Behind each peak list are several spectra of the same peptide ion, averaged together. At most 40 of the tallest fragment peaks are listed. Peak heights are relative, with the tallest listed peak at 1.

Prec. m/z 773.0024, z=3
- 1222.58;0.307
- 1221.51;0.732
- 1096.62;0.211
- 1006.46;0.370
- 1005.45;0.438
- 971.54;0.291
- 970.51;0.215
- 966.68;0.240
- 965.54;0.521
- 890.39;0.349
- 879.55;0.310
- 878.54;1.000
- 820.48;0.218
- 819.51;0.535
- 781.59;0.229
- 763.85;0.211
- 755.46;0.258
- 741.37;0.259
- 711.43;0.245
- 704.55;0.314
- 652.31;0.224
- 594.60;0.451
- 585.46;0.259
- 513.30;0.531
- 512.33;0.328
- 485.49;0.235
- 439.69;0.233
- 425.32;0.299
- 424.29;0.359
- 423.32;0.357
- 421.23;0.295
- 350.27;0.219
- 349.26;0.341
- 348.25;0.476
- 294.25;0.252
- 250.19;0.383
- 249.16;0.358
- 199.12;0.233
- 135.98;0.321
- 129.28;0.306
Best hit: TYRPADDADTDMSPETQEFK
Confidence: 0.99
PTMs: none
Molecular formula: C97H145N25O39S
Residues whose order the peaks leave open: T1-R3, P4-D6, T10-D11, T16-Q17, F19-K20
Peak assignments: 129.28 (y1-H2O+); 135.98 (Y immonium); 294.25 (y2+); 421.23 (b3+); 423.32 (y3+); 439.69 (y7++); 652.31 (y5+); 704.55 (b6+); 711.43 (b13-H2O++); 781.59 (y6+); 819.51 (b7+); 820.48 (b7+ isotope); 878.54 (y7+); 879.55 (y7+ isotope); 890.39 (b8+); 965.54 (y8+); 966.68 (y8+ isotope); 1005.45 (b9+); 1096.62 (y9+); 1221.51 (b11+); 1222.58 (b11+ isotope)

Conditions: Source species: Zea mays. The fragments were produced by HCD. Fragment masses are of low resolution, good to about 0.5 m/z.